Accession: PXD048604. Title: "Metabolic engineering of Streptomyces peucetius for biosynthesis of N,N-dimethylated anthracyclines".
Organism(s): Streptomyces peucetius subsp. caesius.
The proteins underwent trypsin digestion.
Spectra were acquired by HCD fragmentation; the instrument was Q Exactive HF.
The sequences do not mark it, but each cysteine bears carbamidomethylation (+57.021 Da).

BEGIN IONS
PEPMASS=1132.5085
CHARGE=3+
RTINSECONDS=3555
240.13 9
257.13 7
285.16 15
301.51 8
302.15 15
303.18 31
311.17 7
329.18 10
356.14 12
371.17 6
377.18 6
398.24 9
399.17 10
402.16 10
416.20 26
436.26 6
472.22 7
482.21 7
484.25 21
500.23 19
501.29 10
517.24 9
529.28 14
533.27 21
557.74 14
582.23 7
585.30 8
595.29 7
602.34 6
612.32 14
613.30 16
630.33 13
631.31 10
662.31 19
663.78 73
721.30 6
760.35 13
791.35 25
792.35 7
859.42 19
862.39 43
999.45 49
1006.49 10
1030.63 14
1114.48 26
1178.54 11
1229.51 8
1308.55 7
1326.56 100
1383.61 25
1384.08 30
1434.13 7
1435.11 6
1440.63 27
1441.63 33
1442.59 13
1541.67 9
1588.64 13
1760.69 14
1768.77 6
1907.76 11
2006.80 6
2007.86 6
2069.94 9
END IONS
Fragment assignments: y11 (1326.56); y11 2+ (663.78); y8 (999.45); y7 (862.39); y2 (303.18); b4 (416.20); y9 (1114.48); y6 (791.35); y23 2+ (1383.61); y4 (533.27); y8 2+ (500.23); y5 (662.31); b6-NH3 (613.30); b3 (302.15); internal GIN (285.16); y9 2+ (557.74); b6-H2O (612.32); b5 (529.28); y15 (1760.69); b6 (630.33); internal PEEKFE (760.35); y13 (1588.64); internal PEE (356.14); y16 (1907.76); internal NLT (329.18); a5 (501.29); b4-NH3 (399.17); internal GINL (398.24); b18 (2069.94); y10 (1229.51); y11-H2O (1308.55); y24 2+ (1434.13); internal NLT-H2O (311.17); y12 2+ (721.30)
Putative peptide: MGINLTPEEKFEVFGDFDPDDHAEETEQR
Confidence in the match: 99%
Mods: none | Molecular formula: C147H215N37O54S | Explained intensity: 68% | Order not shown by the fragments: M1-I3, P7-V13, G15-D16, T26-E27, Q28-R29